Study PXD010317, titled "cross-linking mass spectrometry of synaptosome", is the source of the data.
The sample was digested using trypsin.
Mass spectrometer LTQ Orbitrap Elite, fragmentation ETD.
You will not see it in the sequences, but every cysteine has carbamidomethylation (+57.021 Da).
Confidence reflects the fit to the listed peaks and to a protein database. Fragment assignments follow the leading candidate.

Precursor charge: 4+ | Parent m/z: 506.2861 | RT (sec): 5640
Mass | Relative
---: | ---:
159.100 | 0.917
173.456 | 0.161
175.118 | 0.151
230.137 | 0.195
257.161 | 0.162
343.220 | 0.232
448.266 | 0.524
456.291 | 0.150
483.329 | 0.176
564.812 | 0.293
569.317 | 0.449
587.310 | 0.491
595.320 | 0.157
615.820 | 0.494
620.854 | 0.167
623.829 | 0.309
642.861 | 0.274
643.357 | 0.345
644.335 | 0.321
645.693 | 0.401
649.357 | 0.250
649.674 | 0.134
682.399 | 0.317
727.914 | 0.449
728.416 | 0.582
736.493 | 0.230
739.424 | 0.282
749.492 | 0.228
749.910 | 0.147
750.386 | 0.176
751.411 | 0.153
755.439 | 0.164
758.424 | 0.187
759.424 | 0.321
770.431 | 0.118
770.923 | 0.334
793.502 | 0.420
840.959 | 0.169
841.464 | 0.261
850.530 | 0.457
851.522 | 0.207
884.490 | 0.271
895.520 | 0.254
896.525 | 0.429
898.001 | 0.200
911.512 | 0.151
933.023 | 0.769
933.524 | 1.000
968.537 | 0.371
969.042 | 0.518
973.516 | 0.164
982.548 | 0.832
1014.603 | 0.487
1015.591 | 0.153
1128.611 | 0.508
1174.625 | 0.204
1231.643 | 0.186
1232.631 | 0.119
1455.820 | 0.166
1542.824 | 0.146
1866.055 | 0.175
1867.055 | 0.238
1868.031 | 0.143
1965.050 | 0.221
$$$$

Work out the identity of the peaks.
933.524 c(18)(2+)+i
159.100 z(1)
933.023 c(18)(2+)
728.416 c(14)(2+)+i
448.266 z(8)(2+)
1128.611 c(11)
615.820 z(11)(2+)
587.310 z(10)(2+)
850.530 c(9)
727.914 c(14)(2+)
569.317 z(5)
896.525 z(8)+H
793.502 c(8)
645.693 z(18)(3+)
643.357 c(12)(2+)+i
644.335 z(12)(2+)
682.399 z(6)
564.812 c(11)(2+)
739.424 z(7)
642.861 c(12)(2+)
841.464 c(16)(2+)+i
895.520 z(8)
343.220 z(3)
1174.625 z(10)+H
230.137 z(2)
1231.643 z(11)+H
483.329 c(5)
840.959 c(16)(2+)
755.439 y(7)
257.161 c(3)
175.118 y(1)
456.291 y(4)

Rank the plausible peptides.
AAPLLRPGGYDRGLEPLAR, 99%

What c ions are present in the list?
c3, c5, c8, c9, c11, c12, c14, c16 and c18.

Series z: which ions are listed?
z1, z2, z3, z5, z6, z7, z8, z10, z11, z12 and z18.

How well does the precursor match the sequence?
Calc. m/z 506.2865, error -0.9 ppm.

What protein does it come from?
Spectrin beta chain (Sptbn4, Q8VIE5), residues 2140 to 2158.